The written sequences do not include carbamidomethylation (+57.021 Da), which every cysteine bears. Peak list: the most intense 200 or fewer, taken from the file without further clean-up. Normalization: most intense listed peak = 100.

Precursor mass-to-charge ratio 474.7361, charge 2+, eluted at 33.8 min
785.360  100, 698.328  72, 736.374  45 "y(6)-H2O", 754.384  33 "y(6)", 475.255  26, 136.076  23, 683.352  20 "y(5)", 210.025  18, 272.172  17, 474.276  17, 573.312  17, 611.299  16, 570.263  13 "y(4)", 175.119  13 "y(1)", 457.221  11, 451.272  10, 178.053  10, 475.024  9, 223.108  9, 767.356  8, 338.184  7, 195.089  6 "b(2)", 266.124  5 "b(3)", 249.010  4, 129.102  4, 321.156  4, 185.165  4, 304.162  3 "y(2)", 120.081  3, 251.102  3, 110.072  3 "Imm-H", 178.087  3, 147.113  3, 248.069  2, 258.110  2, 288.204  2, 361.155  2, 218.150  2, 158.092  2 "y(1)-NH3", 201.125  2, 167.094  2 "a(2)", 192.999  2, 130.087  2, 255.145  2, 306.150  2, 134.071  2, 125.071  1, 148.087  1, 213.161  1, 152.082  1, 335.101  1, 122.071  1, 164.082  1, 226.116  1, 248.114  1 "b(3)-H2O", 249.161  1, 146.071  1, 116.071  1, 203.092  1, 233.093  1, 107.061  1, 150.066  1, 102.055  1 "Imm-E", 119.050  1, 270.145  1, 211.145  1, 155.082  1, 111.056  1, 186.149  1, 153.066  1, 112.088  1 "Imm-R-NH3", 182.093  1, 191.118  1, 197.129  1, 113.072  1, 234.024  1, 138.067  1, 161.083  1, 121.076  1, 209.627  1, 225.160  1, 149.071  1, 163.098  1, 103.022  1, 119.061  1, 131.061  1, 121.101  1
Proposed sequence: GHALHEER
How sure: strong
PTMs: none; Chemical formula: C39H61N15O13; Error: +0.3 ppm; Explained intensity: 25%; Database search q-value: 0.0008; Protein: Betaine lipid synthase (BTA1, Q6DN05); Residues: 274-281; Taxon: Chlamydomonas reinhardtii; Measured neutral mass: 947.458 Da; Termini: one end was not made by the enzyme; Residues the ladder does not order: G1-H2, H5-E6

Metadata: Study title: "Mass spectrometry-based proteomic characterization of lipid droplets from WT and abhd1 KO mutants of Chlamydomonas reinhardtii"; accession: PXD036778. Sample from Chlamydomonas reinhardtii. Recorded for this sample: material: isolated lipid droplets; treatment: nitrogen starvation; genotype: wild type. The digesting enzyme was trypsin. Spectrometer: Q Exactive HF.